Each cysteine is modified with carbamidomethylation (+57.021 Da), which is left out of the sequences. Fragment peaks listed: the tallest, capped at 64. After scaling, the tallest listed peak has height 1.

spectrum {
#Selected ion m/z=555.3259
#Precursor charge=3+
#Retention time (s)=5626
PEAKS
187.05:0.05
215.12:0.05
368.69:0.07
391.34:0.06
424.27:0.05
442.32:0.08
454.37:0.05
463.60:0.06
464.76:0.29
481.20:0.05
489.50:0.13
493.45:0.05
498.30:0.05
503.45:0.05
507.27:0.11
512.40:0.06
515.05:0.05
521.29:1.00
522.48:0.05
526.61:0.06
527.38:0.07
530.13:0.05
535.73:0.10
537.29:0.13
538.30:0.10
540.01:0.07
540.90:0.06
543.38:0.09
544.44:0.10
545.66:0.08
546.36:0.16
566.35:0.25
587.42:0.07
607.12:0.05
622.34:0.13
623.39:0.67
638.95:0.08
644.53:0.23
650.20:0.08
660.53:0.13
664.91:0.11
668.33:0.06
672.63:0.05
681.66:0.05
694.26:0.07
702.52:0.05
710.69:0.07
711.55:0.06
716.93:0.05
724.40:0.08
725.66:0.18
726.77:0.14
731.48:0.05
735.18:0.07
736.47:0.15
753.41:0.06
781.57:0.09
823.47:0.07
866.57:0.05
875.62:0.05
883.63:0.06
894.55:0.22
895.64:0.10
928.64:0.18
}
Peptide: R(+10.01)PIGSFIFLGPTGVGK(+8.01)
Confidence: 50%
Alternative assignments: R(+10.01)PIGSFLFLGPTGVGK(+8.01) 50%
Leucine and isoleucine cannot be told apart here.
Observed mass: 1662.956 Da
Labelled peaks (best match): 368.69 [y8²⁺], 442.32 [y9²⁺], 464.76 [b8²⁺], 521.29 [b5 or b9²⁺], 566.35 [y6], 623.39 [y7], 644.53 [y13²⁺], 736.47 [y8], 781.57 [b7], 883.63 [y9], 928.64 [b8]

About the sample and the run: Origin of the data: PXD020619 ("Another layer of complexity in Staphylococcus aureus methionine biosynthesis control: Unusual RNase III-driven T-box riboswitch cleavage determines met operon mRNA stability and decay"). The sample was obtained from Staphylococcus aureus subsp. aureus str. Newman. Digested with trypsin. Tandem mass spectra were obtained by CID. Expect fragment mass errors of up to 0.5 m/z.